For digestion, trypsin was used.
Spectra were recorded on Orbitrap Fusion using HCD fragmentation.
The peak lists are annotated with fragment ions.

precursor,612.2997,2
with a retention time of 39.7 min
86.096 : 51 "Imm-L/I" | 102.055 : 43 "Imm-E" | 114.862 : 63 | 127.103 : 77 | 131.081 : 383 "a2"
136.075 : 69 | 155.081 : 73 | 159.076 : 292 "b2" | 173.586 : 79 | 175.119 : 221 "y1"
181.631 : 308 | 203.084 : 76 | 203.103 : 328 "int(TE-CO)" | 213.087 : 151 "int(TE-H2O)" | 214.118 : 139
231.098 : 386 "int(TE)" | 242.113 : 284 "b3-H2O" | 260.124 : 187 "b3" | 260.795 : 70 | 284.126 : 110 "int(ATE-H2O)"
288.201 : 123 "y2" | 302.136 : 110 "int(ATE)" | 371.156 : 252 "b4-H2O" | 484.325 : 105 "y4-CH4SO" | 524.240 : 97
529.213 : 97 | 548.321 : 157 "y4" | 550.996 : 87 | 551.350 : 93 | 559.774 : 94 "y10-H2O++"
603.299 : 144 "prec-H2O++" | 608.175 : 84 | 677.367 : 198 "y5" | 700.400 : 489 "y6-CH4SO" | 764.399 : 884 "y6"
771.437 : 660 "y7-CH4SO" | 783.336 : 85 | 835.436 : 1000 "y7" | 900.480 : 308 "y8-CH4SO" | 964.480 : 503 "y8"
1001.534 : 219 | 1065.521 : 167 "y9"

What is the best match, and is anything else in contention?
SATEASEM[Oxidation]ILR
Reliability: firm

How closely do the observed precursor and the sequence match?
Referenced to the computed m/z of 612.3005, the error is -1.2 ppm.

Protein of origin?
T-complex protein 1 subunit beta (CCT2, Q940P8), residues 501 to 511.